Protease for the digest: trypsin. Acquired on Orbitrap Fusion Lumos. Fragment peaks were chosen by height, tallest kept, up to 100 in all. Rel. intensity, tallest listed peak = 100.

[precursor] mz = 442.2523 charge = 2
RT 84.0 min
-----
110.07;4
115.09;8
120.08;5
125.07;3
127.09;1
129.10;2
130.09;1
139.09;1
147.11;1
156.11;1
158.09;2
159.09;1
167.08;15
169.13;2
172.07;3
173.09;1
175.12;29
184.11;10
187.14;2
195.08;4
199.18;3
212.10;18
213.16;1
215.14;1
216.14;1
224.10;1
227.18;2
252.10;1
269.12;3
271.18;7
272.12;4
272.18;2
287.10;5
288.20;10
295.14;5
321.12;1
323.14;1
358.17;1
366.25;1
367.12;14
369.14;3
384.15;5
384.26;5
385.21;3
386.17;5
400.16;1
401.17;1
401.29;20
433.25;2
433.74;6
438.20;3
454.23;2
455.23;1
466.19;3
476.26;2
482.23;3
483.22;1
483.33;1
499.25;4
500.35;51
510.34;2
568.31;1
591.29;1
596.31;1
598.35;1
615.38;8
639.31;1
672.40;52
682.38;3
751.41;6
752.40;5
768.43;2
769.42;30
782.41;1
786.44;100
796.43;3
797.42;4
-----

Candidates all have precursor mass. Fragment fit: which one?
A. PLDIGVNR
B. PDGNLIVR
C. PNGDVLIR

Answer: C
Ion matches (b and y): 2 for A, 4 for B and 12 for C.

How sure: firm
Peak annotations:
175.12	y1
288.20	y2
401.29	y3
500.35	y4
615.38	y5
672.40	y6
786.44	y7
212.10	b2
269.12	b3
384.15	b4
483.22	b5
596.31	b6
158.09	y1-NH3
271.18	y2-NH3
384.26	y3-NH3
483.33	y4-NH3
598.35	y5-NH3
768.43	y7-H2O
769.42	y7-NH3
195.08	b2-NH3
252.10	b3-NH3
367.12	b4-NH3
466.19	b5-NH3
184.11	a2
455.23	a5
568.31	a6
433.25	prec-H2O++
433.74	prec-NH3++
172.07	int. NG
199.18	int. LI-CO
213.16	int. VL
227.18	int. LI
272.12	int. GDV
287.10	int. NGD
385.21	int. GDVL
386.17	int. NGDV